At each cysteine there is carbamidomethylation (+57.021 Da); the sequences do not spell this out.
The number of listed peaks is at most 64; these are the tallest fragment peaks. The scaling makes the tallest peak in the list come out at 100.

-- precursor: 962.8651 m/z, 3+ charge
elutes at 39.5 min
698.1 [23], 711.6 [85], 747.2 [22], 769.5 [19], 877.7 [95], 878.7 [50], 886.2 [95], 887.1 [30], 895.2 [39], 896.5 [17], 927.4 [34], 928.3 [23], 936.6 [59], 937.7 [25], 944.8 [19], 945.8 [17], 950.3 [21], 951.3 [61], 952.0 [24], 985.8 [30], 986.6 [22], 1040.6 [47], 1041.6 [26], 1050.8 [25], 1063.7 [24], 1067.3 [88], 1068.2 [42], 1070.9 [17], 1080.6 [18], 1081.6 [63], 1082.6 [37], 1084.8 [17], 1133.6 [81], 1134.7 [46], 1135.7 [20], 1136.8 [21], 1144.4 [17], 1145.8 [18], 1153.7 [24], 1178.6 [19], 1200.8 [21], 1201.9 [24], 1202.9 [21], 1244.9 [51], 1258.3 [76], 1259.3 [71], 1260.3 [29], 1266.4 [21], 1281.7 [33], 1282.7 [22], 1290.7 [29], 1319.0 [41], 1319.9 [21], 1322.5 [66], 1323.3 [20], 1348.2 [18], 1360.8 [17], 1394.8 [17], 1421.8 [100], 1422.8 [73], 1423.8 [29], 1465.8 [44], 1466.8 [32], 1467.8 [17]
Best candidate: RHLIYDEILQLAPAGAFNLHGSLLPK, 55%
Observed mass: 2885.573 Da
Fragment matches: 698.1 (b11++) | 711.6 (y14++) | 747.2 (y15++) | 927.4 (b7) | 928.3 (b7 isotope) | 1040.6 (b8) | 1041.6 (b8 isotope) | 1153.7 (b9) | 1281.7 (b10) | 1282.7 (b10 isotope) | 1322.5 (b24++) | 1394.8 (b11) | 1421.8 (y14) | 1422.8 (y14 isotope) | 1465.8 (b12) | 1466.8 (b12 isotope)

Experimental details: Sample details: method: intact protein mass, micrOTOF II ESI-TOF. Enzyme used for proteolysis: trypsin. Peptides were fragmented with CID. Fragment tolerance: 0.5 m/z.